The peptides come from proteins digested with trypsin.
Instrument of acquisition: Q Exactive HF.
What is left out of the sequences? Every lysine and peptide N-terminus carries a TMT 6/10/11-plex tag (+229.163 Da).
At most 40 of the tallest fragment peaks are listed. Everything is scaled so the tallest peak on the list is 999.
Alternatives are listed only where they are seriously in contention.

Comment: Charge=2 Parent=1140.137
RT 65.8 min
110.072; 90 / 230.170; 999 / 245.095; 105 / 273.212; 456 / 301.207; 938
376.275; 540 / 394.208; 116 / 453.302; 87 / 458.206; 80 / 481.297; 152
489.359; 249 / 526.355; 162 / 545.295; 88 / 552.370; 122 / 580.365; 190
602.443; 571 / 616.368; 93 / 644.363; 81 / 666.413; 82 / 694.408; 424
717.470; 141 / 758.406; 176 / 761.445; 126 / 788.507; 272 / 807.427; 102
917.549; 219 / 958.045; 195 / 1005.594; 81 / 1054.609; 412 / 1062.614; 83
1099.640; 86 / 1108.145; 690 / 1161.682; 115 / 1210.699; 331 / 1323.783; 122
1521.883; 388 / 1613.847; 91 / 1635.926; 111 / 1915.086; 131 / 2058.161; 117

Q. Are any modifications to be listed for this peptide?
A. Yes, as follows: oxidation on M3.

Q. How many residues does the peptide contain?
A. 17 residues long.

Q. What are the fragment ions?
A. immonium H (110.07), tag ion (230.17), int(PM(+15.99)) (245.10), a_1 (273.21), b_1 (301.21), y_1 (376.28), int(PM(+15.99)VN) (458.21), b_3-CH4SO (481.30), y_2 (489.36), b_3 (545.30), b_4-CH4SO (580.37), y_3 (602.44), a_4 (616.37), b_4 (644.36), b_5-CH4SO (694.41), y_4 (717.47), b_5 (758.41), y_12(2+) (761.45), y_5 (788.51), y_6 (917.55), b_8-CH4SO (1005.59), y_7 (1054.61), b_9-CH4SO (1062.61), p-CH4SO(2+) (1108.15), b_10-CH4SO (1161.68), y_9 (1210.70), y_10 (1323.78), y_12 (1521.88), b_14-CH4SO (1613.85), y_13 (1635.93), y_16-CH4SO (1915.09)

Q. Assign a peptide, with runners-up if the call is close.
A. APM(+15.99)VNPTLGVHEADLLK 0.99

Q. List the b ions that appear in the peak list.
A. b1, b3, b4 and b5.

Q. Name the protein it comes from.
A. NAD(P) transhydrogenase, mitochondrial (NNT, A0A3Q2HMT7), residues 132 to 148.

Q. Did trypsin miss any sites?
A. Zero missed sites.

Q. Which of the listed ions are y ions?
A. y1, y2, y3, y4, y5, y6, y7, y9, y10, y12 and y13.